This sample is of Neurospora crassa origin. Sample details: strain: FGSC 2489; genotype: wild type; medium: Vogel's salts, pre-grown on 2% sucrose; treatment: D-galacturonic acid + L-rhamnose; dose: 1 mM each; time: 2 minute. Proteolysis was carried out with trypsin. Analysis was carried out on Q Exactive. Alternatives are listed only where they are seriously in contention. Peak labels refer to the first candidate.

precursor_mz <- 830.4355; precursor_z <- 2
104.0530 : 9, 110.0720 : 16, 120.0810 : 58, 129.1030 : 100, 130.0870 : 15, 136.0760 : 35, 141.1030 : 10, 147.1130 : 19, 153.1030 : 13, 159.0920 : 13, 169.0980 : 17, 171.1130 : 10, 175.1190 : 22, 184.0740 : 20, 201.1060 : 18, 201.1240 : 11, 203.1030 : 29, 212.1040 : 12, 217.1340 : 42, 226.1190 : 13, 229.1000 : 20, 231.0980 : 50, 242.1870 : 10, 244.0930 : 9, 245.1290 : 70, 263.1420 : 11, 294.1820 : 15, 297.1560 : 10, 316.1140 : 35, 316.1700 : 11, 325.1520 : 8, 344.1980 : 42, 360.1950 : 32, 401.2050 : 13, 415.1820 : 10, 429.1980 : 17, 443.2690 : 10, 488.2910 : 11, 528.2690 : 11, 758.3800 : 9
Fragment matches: 263.1420 y2 +ML | 360.1950 y3 +P | 488.2910 y4 +K | 231.0980 b2 +TE | 203.1030 a2 | 316.1140 AED internal | 344.1980 PFV internal | 415.1820 VAED internal | 429.1980 AEDL internal | 104.0530 M immonium | 120.0810 F immonium
Plausible peptides:
#1 TEAPFVVAEDLKPML - fairly confident
PTMs: none
Formula: C76H122N16O23S
Calculated monoisotopic mass: 1658.8589 Da
Precursor error: -1.5 ppm
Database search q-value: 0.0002
Taxon: Neurospora crassa